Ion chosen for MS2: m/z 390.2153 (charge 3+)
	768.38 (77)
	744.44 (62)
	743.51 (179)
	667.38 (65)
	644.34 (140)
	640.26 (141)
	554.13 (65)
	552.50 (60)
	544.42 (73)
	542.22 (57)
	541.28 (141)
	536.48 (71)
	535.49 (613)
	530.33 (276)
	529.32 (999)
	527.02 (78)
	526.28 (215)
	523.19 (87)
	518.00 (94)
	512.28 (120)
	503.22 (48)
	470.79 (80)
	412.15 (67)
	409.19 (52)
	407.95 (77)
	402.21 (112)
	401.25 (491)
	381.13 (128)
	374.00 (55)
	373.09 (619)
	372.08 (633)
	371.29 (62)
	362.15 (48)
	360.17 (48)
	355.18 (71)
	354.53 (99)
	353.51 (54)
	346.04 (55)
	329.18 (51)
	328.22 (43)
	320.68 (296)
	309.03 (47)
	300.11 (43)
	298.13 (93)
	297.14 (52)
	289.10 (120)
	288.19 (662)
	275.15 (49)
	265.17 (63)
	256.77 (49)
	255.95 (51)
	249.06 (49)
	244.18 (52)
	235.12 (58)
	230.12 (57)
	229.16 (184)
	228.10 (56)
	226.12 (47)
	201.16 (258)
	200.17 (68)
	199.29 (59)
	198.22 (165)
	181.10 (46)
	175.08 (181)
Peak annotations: y_1 = 175.08; y_3(2+) or a_2 = 201.16; b_2 = 229.16; y_2 = 288.19; y_6(2+) = 320.68; a_3 = 329.18; y_3 = 401.25; y_3 isotope = 402.21; y_9(2+) = 470.79; y_10-H2O(2+) = 526.28; b_5 = 529.32; b_5 isotope = 530.33; y_10(2+) = 535.49; y_6 = 640.26; b_8 = 768.38
Candidate: VEQGDAAPLLR
Match confidence: very likely, 95%
Could also be: none
Monoisotopic mass: 1167.6248 Da
Bonds covered: 6 of 10
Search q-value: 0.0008
Protein: DENN domain-containing protein 11 (DENND11, A4D1U4)
Protein positions: 2-12
Organism: Homo sapiens
Order taken from the database: Q3-D5, A6-P8

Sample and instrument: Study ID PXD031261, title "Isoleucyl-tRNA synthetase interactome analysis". In terms of species, the sample is from Homo sapiens. Experimental condition: strain: HEK293T; material: cells (anti-Flag affinity purification eluate); treatment: bait: Flag-tagged IARS1 construct; extract: anti-Flag immunoprecipitation, in-gel trypsin digest. The digest was prepared with trypsin. Acquisition instrument: Orbitrap Fusion Lumos. Expect fragment mass errors of up to 0.5 m/z.